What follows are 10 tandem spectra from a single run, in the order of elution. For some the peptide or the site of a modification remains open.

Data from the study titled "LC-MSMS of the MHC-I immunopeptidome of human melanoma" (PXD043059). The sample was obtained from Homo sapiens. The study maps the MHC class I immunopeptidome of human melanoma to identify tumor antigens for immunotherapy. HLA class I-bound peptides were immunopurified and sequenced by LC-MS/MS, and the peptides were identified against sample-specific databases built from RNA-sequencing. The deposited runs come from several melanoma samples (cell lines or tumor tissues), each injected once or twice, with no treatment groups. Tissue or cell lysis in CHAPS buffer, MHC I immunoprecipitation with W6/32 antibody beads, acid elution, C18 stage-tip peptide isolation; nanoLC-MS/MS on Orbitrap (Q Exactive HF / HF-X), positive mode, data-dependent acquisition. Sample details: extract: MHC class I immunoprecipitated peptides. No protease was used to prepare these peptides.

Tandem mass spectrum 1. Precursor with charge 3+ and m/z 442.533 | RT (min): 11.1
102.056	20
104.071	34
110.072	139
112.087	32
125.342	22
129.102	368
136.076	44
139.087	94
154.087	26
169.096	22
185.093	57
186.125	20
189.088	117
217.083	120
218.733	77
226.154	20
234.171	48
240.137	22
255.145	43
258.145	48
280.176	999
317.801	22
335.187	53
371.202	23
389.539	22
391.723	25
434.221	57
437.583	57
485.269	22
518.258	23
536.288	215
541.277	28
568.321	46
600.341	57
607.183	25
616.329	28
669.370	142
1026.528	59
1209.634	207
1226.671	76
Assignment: unknown
Measured neutral mass: 1324.577 Da

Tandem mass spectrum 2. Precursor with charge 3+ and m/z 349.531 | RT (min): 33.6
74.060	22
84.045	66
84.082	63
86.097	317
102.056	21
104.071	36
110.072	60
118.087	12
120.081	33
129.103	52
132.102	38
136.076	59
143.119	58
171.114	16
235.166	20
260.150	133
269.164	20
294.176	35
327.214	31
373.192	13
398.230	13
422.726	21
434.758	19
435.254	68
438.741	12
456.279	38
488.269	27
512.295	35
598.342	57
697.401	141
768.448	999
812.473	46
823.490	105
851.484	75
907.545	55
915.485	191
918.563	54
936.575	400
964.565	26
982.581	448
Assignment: AVRAVRDM(+15.99)L [80%]; something unlisted [20%]
Measured neutral mass: 1045.571 Da
Peak labels: imm. L/I (86.097), y1+ (132.102), a2+ (143.119), b2+ (171.114), b3+ (327.214), y7++ (438.741), b7+ (768.448), y7-CH4SO+ (812.473), b8-CH4SO+ (851.484), b8+ (915.485)

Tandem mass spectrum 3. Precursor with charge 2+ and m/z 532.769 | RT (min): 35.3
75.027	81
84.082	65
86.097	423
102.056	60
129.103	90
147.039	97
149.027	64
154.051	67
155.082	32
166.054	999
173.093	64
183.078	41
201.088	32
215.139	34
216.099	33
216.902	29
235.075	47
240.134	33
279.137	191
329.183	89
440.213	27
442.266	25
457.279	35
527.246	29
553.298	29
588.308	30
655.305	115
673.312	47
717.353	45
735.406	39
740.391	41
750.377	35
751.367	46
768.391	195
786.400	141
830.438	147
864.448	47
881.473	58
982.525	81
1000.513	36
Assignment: EAEKSQLIM(+15.99) [95%]
Bonds covered: 5 of 8
Measured neutral mass: 1063.523 Da
Order not fixed by the main ion series: E1-A2, K4-Q6
Peak labels: imm. K-NH3 (84.082), imm. L/I (86.097), a1+ (102.056), y1+ (166.054), a2+ (173.093), b2-H2O+ (183.078), b2+ (201.088), y2-CH4SO+ (215.139), SQ internal (216.099), y2+ (279.137), AEK internal (329.183), b4-H2O+ (440.213), SQLI internal (442.266), KSQL internal (457.279), b5-H2O+ (527.246), b6-H2O+ (655.305), b6+ (673.312), y6+ (735.406), b7-H2O+ (768.391), b7+ (786.400), y7+ (864.448), b8-H2O+ (881.473)

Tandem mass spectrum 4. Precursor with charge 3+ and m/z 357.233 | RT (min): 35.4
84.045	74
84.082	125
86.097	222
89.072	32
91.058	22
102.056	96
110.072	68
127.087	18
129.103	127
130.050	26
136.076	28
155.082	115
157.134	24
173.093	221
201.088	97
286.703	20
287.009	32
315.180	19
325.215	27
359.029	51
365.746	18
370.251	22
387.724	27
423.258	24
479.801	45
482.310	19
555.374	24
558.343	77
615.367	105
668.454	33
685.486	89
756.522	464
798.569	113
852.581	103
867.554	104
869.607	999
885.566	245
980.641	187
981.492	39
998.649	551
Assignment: AEALLKRRI [95%]
Bonds covered: 5 of 8
Measured neutral mass: 1068.677 Da
Order not fixed by the main ion series: K6-I9
Peak labels: imm. E-H2O (84.045), imm. K-NH3 (84.082), imm. L/I (86.097), imm. E (102.056), a2+ (173.093), b2+ (201.088), y4++ (286.703), y4-NH3+ (555.374), y5-NH3+ (668.454), y5+ (685.486), y6+ (798.569), y7-NH3+ (852.581), y7+ (869.607), y8-H2O+ (980.641), y8+ (998.649)

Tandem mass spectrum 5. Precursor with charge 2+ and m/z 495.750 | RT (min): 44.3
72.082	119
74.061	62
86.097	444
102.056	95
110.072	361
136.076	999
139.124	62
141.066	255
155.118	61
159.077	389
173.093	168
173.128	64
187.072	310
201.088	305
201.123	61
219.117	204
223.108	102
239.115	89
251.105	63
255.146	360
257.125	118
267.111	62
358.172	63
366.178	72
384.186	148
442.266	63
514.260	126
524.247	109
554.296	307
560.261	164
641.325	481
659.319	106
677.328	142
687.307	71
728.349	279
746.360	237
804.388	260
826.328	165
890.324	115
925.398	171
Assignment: not identified
Measured neutral mass: 989.485 Da

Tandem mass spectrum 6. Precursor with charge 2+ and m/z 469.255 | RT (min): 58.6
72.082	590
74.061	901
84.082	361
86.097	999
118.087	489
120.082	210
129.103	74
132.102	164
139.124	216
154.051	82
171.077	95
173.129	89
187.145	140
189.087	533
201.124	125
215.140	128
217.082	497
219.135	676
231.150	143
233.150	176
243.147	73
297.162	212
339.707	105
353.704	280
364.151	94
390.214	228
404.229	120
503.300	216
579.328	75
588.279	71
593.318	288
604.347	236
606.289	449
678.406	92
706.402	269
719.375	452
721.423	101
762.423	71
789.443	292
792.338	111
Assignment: SEFKNITV [90%]
Bonds covered: 5 of 7
Measured neutral mass: 936.495 Da
Order not fixed by the main ion series: S1-E2, K4-N5
Peak labels: imm. V (72.082), imm. T (74.061), imm. K-NH3 (84.082), imm. L/I (86.097), y1+ (118.087), imm. F (120.082), IT-CO internal (187.145), a2+ (189.087), y2-H2O+ (201.124), IT internal (215.140), b2+ (217.082), y2+ (219.135), KN internal (243.147), b3+ (364.151), FKN internal (390.214), FKNI internal (503.300), b5-H2O+ (588.279), b5+ (606.289), b6+ (719.375), y6+ (721.423)

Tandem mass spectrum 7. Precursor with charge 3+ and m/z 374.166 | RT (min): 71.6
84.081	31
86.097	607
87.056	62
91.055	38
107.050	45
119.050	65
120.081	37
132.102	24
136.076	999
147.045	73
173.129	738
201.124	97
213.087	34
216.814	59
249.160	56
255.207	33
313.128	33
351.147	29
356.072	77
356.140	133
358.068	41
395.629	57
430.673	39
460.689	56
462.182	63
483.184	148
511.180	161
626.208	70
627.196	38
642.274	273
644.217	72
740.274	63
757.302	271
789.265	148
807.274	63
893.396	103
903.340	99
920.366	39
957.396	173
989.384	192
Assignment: no confident match
Measured neutral mass: 1119.476 Da

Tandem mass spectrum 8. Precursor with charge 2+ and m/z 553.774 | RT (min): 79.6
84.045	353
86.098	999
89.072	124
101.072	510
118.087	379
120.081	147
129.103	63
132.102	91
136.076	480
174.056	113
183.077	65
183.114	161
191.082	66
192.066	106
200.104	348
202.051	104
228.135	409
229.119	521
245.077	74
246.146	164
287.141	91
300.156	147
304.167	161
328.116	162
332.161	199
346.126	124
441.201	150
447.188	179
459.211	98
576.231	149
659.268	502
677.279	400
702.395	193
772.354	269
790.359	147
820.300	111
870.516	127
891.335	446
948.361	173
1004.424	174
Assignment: no reliable match
Measured neutral mass: 1105.533 Da

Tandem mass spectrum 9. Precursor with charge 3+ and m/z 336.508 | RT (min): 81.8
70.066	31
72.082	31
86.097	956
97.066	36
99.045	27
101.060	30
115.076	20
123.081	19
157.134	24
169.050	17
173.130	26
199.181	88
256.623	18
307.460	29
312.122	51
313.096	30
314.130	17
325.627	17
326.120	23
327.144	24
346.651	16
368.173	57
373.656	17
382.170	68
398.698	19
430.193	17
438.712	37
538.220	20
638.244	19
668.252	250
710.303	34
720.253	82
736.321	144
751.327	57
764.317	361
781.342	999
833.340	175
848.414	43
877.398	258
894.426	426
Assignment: unidentified
Measured neutral mass: 1006.502 Da

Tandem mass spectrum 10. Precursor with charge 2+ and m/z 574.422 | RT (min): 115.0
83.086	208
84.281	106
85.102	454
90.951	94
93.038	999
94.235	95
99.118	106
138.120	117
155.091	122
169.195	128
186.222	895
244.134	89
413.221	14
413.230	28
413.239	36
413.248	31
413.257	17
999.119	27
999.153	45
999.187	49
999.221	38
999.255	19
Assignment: unassigned
Measured neutral mass: 1146.829 Da